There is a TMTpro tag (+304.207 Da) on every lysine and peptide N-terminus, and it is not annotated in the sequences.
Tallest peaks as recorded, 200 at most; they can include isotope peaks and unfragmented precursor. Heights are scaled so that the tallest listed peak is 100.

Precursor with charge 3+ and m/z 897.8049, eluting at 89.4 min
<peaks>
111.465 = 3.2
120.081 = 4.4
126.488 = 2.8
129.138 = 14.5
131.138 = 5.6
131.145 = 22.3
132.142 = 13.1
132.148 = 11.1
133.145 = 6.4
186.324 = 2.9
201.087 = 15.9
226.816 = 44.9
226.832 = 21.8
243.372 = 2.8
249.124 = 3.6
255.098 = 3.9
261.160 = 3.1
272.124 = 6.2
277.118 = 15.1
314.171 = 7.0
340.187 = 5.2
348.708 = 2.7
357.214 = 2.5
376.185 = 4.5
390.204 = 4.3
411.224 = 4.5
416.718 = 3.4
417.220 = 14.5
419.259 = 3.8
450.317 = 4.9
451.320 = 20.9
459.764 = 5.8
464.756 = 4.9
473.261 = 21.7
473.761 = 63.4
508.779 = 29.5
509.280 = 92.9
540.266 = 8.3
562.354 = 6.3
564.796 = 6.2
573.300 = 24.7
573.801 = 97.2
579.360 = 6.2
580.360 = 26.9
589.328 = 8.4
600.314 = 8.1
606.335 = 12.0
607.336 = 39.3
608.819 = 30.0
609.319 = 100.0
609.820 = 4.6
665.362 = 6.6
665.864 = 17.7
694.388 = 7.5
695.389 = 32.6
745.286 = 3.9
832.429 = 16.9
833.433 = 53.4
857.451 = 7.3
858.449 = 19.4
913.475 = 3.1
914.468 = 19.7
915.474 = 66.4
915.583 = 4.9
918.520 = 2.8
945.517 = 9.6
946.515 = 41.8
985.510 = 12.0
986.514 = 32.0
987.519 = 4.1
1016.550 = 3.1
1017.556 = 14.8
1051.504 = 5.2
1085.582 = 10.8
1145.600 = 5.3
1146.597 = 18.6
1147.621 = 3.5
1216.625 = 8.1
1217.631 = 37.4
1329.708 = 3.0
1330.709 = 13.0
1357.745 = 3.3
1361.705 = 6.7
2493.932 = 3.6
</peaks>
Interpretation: NTSPEIAEAIFEVAGYDEK, probability 0.99
Modifications: only the fixed ones; Chemical formula: C108[13C]14H189N23[15N]4O40; Share of listed intensity explained: 43%; Bond coverage: 15 of 18; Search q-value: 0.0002
Peak annotations:
Imm-F	120.081
reporter	129.138
reporter	131.138
reporter	131.145
reporter	132.142
reporter	132.148
reporter	133.145
int(AEA)	272.124
int(EIA)	314.171
int(PEI)	340.187
int(FEV)	376.185
int(IFE)	390.204
int(PEIA)	411.224
b1	419.259
y1	451.320
int(PEIAE)	540.266
y2-H2O	562.354
y2	580.360
b3-H2O	589.328
b3	607.336
y3	695.389
b5	833.433
y4	858.449
y5	915.474
a6	918.520
b6	946.515
y15-H2O^2	985.510
y6	986.514
y6 iso1	987.519
b7	1017.556
y7	1085.582
b8	1146.597
b9	1217.631
b10	1330.709
y9	1361.705

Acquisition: Enzymatic digestion was performed using trypsin. The mass spectrometer used for acquisition was Orbitrap Fusion Lumos.